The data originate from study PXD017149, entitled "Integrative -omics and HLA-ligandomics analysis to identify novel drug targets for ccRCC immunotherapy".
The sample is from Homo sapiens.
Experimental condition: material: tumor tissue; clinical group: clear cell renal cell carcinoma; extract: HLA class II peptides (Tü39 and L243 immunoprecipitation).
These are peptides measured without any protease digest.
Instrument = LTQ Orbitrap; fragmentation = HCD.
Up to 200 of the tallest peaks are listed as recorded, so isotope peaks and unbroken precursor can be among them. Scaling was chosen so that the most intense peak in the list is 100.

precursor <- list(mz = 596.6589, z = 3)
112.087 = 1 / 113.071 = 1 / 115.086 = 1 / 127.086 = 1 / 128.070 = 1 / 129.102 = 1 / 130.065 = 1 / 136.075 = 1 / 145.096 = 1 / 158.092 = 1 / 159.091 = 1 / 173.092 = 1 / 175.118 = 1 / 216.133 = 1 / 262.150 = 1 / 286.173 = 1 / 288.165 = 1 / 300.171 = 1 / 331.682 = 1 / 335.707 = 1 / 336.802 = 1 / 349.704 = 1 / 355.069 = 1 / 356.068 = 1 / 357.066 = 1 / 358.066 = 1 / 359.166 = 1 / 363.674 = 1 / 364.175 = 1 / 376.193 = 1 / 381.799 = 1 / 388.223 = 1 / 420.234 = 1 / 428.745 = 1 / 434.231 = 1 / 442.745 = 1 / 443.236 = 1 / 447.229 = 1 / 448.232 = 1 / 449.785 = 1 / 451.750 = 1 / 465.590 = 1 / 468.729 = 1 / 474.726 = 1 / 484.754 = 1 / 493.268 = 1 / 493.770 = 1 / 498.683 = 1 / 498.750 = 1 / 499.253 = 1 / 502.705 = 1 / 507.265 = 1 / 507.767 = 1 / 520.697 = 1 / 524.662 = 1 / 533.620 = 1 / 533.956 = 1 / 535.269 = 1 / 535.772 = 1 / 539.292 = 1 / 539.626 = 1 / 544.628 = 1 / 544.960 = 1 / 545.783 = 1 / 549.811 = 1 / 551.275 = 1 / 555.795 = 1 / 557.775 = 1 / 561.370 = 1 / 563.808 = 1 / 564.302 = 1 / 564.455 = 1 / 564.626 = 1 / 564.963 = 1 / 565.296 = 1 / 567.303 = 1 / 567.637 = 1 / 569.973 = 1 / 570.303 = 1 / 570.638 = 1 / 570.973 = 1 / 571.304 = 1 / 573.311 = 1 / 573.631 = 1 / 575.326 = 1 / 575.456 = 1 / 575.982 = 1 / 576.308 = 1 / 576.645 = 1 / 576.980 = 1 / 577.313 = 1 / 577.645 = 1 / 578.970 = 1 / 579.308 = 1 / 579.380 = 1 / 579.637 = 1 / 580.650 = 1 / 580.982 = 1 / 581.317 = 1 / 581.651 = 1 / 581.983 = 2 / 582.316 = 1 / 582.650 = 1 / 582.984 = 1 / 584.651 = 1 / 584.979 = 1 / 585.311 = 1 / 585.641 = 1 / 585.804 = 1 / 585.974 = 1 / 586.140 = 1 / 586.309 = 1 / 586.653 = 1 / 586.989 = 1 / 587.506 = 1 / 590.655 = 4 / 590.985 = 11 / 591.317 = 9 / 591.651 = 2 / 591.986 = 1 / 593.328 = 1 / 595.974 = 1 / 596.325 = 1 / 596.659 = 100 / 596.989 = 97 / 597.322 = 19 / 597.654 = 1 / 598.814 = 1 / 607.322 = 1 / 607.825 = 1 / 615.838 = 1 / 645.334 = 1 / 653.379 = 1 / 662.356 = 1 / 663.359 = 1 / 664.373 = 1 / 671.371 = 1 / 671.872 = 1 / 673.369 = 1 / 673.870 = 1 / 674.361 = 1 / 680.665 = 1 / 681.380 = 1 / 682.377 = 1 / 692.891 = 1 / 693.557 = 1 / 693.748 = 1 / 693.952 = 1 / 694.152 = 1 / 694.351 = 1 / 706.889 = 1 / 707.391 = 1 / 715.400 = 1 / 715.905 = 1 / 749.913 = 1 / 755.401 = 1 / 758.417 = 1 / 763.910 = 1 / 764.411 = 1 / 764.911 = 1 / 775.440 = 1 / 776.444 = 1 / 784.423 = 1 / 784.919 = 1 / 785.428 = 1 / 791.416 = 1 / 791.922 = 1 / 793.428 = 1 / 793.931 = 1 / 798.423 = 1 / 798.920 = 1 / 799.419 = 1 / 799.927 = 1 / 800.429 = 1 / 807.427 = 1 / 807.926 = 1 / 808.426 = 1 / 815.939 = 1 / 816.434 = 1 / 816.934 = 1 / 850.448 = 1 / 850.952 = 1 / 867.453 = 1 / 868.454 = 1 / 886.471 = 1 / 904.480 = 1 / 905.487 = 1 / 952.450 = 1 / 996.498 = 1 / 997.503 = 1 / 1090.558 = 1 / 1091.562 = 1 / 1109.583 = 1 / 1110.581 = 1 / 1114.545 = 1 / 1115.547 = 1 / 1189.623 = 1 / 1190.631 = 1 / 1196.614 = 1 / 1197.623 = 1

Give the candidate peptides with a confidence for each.
ATNRRVWELSKANSR (near certain)

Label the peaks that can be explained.
precursor+++ (596.659) | precursor+++ M+1 (596.989) | precursor+++ M+2 (597.322) | precursor-NH3+++ (590.985) | precursor-NH3+++ M+1 (591.317) | precursor-H2O+++ (590.655) | precursor-NH3+++ M+2 (591.651) | y6 (662.356) | y7 (775.440) | b8++ (507.265) | y4 (447.229) | y1 (175.118) | b8-NH3 (996.498) | y5 (575.326) | b14++ M+1 (807.926) | b5++ (300.171) | y6 M+1 (663.359) | b14++ (807.427) | b13++ (763.910) | b14-NH3++ (798.920) | b8++ M+1 (507.767) | y7 M+1 (776.444) | y6++ (331.682) | b6-NH3 (681.380) | b11++ (671.371) | b14-H2O++ (798.423) | y8 (904.480) | imm W (159.091) | y7++ (388.223) | b9++ (563.808) | y9 (1090.558) | b13++ M+1 (764.411) | y11++ (673.369) | b7-NH3 (867.453) | b8-NH3 M+1 (997.503) | b8-NH3++ (498.750) | b11++ M+1 (671.872) | b9-NH3 (1109.583) | y10 (1189.623) | b10++ (607.322) | b6++ (349.704) | b12++ (706.889) | int. SK (216.133) | y3 (376.193) | b14-NH3++ M+1 (799.419) | y9 M+1 (1091.562) | y8 M+1 (905.487) | b10-NH3 (1196.614) | a2 (145.096) | precursor-NH3+++ M+3 (591.986) | y4 M+1 (448.232) | y8-H2O (886.471) | y14-NH3++ M+1 (850.952) | y14-NH3++ (850.448) | b2 (173.092) | y13+++ (539.292) | y11++ M+1 (673.870) | y9++ (545.783) | b4 (443.236) | b8-NH3++ M+1 (499.253) | y5++ (288.165) | b14++ M+2 (808.426) | b9-NH3 M+1 (1110.581) | b10-NH3 M+1 (1197.623) | b7-NH3++ (434.231) | b12++ M+1 (707.391) | b10++ M+1 (607.825) | y3-NH3 (359.166) | b13-NH3++ (755.401) | b7-NH3 M+1 (868.454) | y7-NH3 (758.417) | y6-NH3 (645.334) | precursor+++ M+3 (597.654) | y10 M+1 (1190.631) | b13++ M+2 (764.911) | y1-NH3 (158.092) | y13+++ M+1 (539.626) | b6-NH3 M+1 (682.377) | b10-NH3++ (598.814) | imm R-NH3 (112.087) | b7++ (442.745) | y2 (262.150)